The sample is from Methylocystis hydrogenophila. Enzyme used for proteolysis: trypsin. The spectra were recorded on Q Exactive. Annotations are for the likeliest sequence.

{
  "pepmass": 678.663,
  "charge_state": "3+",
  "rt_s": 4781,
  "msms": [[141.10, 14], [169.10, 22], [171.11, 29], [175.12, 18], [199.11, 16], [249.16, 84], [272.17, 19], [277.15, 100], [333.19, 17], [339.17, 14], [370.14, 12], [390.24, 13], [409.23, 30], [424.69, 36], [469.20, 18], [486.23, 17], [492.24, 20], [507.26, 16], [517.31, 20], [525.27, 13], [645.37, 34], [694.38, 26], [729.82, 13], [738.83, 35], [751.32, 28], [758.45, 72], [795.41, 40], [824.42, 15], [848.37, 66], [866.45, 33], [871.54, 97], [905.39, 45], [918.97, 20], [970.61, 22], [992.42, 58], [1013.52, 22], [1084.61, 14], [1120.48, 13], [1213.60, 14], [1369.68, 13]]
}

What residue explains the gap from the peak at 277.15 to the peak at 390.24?
Taking the difference yields 113.09, in agreement with leucine or isoleucine (L/I), residue mass 113.08.

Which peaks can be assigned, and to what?
175.12 (y1); 492.24 (y3); 751.32 (y6); 848.37 (y7); 424.69 (y7^2+); 905.39 (y8); 992.42 (y9); 1120.48 (y10); 738.83 (y14^2+); 277.15 (b2); 390.24 (b3); 729.82 (y14-18^2+); 249.16 (a2); 141.10 (int PA-28); 169.10 (int PA); 525.27 (int PAPSAT)

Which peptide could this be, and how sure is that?
IYLPAPSATQSGPGSDMWR, near certain, 99%

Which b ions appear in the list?
b2 and b3.

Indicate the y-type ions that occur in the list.
y1, y3, y6, y7, y8, y9, y10 and y14.

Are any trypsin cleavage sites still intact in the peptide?
Count: 0.